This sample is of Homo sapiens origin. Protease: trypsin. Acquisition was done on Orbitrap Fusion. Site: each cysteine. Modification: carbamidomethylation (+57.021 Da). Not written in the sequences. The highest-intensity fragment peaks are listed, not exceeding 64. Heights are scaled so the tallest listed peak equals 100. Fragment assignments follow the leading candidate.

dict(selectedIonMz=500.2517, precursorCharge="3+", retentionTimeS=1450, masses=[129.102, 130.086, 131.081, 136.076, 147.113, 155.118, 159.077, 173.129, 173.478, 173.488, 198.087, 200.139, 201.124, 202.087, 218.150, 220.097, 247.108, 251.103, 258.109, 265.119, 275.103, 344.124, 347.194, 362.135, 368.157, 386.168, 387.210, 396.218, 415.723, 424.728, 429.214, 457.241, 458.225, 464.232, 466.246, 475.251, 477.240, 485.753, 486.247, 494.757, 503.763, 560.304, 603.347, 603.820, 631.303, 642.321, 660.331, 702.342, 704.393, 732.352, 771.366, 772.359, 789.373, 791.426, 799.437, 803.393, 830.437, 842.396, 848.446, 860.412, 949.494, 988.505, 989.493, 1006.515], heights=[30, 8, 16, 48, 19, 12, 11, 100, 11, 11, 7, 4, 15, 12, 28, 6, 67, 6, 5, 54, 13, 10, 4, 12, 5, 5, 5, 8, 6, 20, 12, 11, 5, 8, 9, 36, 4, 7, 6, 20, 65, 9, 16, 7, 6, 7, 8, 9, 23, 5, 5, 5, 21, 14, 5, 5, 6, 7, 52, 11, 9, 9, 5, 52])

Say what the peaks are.
mz,ion
147.113,y1
218.150,y2
347.194,y3
475.251,y4
603.347,y5
704.393,y6
791.426,y7
396.218,y7++
848.446,y8
424.728,y8++
949.494,y9
1006.515,y10
503.763,y10++
560.304,y11++
603.820,y12++
129.102,y1-H2O
130.086,y1-NH3
200.139,y2-H2O
201.124,y2-NH3
457.241,y4-H2O
458.225,y4-NH3
387.210,y7-H2O++
830.437,y8-H2O
415.723,y8-H2O++
466.246,y9-H2O++
988.505,y10-H2O
989.493,y10-NH3
494.757,y10-H2O++
275.103,b2-H2O
362.135,b3-H2O
265.119,a2
131.081,internal GT-CO
159.077,internal GT
251.103,internal YS
258.109,internal QE
136.076,immonium Y

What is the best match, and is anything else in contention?
EYSIGTGSTKQEAK
Assignment confidence: very high

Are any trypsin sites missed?
Missed cleavages: 1; C-terminal to K10.

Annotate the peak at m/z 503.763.
That peak, m/z 503.763, is y10++: the last 10 residues (GTGSTKQEAK), charge 2+.